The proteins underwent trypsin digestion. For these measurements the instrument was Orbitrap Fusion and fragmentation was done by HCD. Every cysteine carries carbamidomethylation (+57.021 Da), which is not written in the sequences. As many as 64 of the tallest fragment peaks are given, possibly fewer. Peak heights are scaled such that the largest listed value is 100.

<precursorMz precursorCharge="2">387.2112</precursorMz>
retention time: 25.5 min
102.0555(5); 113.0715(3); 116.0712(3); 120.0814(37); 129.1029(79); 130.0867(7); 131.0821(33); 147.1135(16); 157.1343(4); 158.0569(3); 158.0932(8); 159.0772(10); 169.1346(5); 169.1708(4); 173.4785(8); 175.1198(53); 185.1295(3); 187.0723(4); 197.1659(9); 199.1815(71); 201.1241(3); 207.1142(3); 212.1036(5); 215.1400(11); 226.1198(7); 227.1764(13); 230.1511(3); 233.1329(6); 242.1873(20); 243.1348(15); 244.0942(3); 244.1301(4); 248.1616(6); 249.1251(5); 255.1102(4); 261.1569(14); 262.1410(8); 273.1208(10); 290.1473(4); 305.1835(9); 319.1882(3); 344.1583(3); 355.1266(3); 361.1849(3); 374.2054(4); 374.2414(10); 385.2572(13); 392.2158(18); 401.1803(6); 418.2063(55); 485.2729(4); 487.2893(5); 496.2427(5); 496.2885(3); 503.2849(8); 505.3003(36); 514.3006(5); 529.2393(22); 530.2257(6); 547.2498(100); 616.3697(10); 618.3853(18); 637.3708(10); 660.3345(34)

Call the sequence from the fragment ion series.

Precursor: m/z 387.2112; charge: 2+; neutral mass: 772.408 Da.

Take water plus a proton (19.018) as the start and read the y series from the C-terminus:
y1 175.1198: +156.1020 = R
y2 290.1473: +115.0275 = D
y3 361.1849: +71.0376 = A
y4 418.2063: +57.0214 = G
y5 547.2498: +129.0435 = E
y6 660.3345: +113.0847 = L/I
The last y ion falls 113.08 short of MH+, which corresponds to L/I

So the match is LLEGADR, and its mass works out to 772.408 Da. The steps do not tell L from I, so the letters chosen there are not shown by the ladders.

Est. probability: 0.99
Peak identities: {"547.2498": "y5", "199.1815": "a2", "418.2063": "y4", "175.1198": "y1", "660.3345": "y6", "529.2393": "y5-H2O", "243.1348": "int LE", "227.1764": "b2", "215.1400": "int LE-CO", "273.1208": "y2-NH3", "159.0772": "int EG-CO", "158.0932": "y1-NH3", "530.2257": "y5-NH3", "401.1803": "y4-NH3", "102.0555": "immonium E", "290.1473": "y2", "187.0723": "int EG", "361.1849": "y3", "344.1583": "y3-NH3", "244.0942": "int GAD"}